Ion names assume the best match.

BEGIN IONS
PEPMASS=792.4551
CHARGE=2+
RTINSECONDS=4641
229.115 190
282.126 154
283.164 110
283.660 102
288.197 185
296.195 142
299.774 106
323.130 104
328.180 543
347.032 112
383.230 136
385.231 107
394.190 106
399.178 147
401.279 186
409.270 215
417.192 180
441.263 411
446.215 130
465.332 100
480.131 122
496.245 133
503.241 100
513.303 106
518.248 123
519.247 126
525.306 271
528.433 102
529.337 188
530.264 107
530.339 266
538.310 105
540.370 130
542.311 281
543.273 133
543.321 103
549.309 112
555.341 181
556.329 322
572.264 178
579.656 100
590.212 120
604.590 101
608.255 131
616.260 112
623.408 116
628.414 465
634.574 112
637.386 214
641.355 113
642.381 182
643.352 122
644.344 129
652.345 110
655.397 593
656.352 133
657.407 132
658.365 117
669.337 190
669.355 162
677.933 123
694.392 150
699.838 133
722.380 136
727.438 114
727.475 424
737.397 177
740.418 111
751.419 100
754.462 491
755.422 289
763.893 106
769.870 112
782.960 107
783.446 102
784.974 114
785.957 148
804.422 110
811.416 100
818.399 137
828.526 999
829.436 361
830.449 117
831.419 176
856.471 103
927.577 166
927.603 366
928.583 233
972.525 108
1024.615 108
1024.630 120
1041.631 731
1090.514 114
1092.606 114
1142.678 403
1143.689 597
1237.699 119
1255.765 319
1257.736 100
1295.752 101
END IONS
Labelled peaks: 828.53 = y7, 1041.63 = y9, 1143.69 = y10 isotope, 328.18 = b3, 628.41 = y5, 727.48 = y6, 441.26 = b4, 1142.68 = y10, 927.60 = y8, 1255.77 = y11, 755.42 = b7, 542.31 = b5, 530.34 = y4 isotope, 229.12 = b2, 529.34 = y4, 401.28 = y3, 288.20 = y2, 737.40 = b7-H2O, 656.35 = b6, 677.93 = y12^2, 1024.62 = y9-NH3, 782.96 = prec-H2O^2, 856.47 = b8, 783.45 = prec-NH3^2, 1295.75 = b12
Proposed peptides:
  DIVLTNVTVVQLLR as its M+1 isotope (90%)
PTMs: none | Cleavages seen: 11 of 13 | Precursor neutral mass: 1582.896 Da (M+1 peak)

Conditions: Conditions of this sample: organism: Macaca fascicularis; material: sperm. Proteins were subjected to digestion with trypsin. Acquisition instrument: timsTOF Pro.